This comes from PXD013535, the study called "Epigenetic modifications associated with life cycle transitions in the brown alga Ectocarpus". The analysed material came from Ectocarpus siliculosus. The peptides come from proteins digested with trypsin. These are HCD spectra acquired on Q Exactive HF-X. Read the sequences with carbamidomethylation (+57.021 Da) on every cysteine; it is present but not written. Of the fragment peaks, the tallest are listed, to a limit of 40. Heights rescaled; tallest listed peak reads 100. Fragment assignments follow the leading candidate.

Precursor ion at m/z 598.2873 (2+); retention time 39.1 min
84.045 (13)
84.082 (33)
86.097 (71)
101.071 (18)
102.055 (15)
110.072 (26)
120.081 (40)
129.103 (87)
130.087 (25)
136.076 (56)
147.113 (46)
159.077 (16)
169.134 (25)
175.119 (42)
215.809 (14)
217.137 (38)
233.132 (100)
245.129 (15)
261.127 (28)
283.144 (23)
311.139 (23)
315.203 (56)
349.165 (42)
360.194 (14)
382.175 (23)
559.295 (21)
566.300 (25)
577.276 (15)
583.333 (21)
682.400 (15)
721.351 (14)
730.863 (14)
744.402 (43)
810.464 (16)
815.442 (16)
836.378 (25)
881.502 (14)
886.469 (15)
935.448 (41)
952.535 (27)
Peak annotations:
y1 +K	147.113
y3 +PA	315.203
y6 +YQD	721.351
y7 +D	836.378
y8 +V	935.448
b2 +M[Oxidation]I	261.127
b3 +V	360.194
y1-18	129.103
y1-17	130.087
a2	233.132
immonium Q-17	84.045
immonium K-17	84.082
immonium L/I	86.097
immonium Q	101.071
immonium Y	136.076
Suggested sequence: M[Oxidation]IVDYQDPAK
Probability: 0.99
Next best: -
Chemical formula: C52H82N12O18S; Monoisotopic mass: 1194.5591 Da; Error: +0.8 ppm; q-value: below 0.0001; Protein: Soluble NSF Attachment Protein (SNAP) Receptor (SNARE) (SNR10, D7G927); Location: 126-135; Organism: Ectocarpus siliculosus